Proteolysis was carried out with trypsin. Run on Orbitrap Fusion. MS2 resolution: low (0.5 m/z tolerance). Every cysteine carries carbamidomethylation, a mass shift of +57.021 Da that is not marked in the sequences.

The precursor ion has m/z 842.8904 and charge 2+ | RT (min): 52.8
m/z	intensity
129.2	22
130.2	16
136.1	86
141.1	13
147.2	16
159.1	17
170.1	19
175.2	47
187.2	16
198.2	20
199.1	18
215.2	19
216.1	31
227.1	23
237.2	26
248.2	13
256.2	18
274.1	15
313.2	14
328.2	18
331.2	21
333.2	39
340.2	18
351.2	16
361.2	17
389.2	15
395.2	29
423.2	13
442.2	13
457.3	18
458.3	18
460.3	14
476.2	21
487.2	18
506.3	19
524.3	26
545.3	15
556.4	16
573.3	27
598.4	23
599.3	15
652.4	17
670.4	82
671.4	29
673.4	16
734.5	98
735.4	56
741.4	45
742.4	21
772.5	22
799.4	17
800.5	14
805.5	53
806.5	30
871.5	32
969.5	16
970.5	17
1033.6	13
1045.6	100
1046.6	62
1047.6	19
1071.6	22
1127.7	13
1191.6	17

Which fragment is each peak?
y1+ 147.2; y2+ 248.2; y3+ 395.2; y4+ 524.3; y6+ 734.5; y7+ 805.5; y9+ 1033.6; y11+ 1191.6; b3+ 216.1; y1-H2O+ 129.2; b3-H2O+ 198.2; b4-H2O+ 361.2; b5-H2O+ 476.2; a4+ 351.2; imm Y 136.1; y6+ M+1 735.4; y7+ M+1 806.5

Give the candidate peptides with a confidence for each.
1. GGTYDGTDIAPLEM[Oxidation]TK | 0.99

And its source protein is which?
5-methyltetrahydropteroyltriglutamate--homocysteine methyltransferase (metE, A0R6Q9), residues 114 to 129.